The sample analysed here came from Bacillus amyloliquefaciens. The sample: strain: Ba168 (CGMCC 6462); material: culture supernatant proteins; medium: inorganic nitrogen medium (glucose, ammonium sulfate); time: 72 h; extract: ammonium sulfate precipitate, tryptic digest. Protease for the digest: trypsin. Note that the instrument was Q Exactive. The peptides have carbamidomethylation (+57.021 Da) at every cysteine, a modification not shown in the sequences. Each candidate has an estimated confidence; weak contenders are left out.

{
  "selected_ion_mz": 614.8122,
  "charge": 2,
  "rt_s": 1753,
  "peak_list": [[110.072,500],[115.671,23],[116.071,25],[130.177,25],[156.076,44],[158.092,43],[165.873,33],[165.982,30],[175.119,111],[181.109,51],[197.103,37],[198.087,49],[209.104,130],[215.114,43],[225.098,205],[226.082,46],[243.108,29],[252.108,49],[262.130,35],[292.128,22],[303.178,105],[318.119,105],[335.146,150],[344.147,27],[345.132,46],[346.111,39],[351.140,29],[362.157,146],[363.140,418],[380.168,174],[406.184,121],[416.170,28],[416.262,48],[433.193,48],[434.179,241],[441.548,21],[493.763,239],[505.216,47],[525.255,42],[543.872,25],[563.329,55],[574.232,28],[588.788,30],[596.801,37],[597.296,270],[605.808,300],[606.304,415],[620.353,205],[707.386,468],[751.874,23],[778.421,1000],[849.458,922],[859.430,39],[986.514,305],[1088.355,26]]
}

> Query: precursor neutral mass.
The value is 1227.610 Da, the product of (m/z − 1.00728) and 2.

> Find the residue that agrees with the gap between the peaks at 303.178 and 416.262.
gap=113.084; residue=leucine or isoleucine (L/I); residue mass=113.084

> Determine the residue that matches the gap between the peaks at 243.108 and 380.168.
Subtraction gives 137.060, which matches the residue mass of histidine (H) (137.059).

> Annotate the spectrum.
175.119 -> y1 +R; 303.178 -> y3 +AG; 416.262 -> y4 +L; 563.329 -> y5 +F; 620.353 -> y6 +G; 707.386 -> y7 +S; 778.421 -> y8 +A; 849.458 -> y9 +A; 986.514 -> y10 +H; 493.763 -> y10²⁺; 243.108 -> b2 +QN; 380.168 -> b3 +H; 158.092 -> y1-NH3; 225.098 -> b2-H2O; 226.082 -> b2-NH3; 362.157 -> b3-H2O; 363.140 -> b3-NH3; 433.193 -> b4-H2O; 434.179 -> b4-NH3; 505.216 -> b5-NH3; 215.114 -> a2; 605.808 -> prec-H2O²⁺; 606.304 -> prec-NH3²⁺; 181.109 -> int(HA-CO); 209.104 -> int(HA); 252.108 -> int(NH); 292.128 -> int(SGF); 110.072 -> imm. H

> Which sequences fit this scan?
{"QNHAASGFLAGR": 0.99}

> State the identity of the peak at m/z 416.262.
m/z 416.262 = y4; the last 4 residues (LAGR), charge 1+.

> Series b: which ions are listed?
b2 and b3.

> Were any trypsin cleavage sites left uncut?
No missed sites.

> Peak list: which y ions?
y1, y3, y4, y5, y6, y7, y8, y9 and y10.